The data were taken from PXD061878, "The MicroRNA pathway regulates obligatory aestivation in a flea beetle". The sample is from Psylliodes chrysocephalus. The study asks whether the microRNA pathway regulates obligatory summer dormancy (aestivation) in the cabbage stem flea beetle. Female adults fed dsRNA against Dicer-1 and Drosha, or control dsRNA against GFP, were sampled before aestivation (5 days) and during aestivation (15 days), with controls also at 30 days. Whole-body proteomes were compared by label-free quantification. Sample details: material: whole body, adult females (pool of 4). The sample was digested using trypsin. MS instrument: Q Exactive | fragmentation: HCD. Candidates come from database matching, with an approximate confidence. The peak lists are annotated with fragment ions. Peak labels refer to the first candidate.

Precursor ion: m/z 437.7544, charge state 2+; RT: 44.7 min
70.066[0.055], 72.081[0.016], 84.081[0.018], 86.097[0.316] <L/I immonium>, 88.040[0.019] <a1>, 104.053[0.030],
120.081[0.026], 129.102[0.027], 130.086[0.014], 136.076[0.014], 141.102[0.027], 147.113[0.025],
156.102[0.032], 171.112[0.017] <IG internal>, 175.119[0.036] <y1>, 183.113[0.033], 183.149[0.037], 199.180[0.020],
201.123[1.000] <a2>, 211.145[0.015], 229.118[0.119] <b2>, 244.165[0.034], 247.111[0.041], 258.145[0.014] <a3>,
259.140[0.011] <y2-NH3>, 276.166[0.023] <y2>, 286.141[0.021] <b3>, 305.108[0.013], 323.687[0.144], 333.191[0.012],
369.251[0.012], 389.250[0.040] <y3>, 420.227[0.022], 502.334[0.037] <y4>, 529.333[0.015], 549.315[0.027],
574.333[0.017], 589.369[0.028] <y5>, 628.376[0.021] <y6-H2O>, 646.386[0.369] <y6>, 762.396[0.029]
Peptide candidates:
- DIGSLLTR: very high, 99%
Elemental formula: C37H67N11O13; Monoisotopic mass: 873.4920 Da; Intensity explained: 73%; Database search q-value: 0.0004; Protein match: Arginine-hydroxylase NDUFAF5, mitochondrial (PSYICH_LOCUS14693, A0A9P0GI34); Neutral mass: 873.494 Da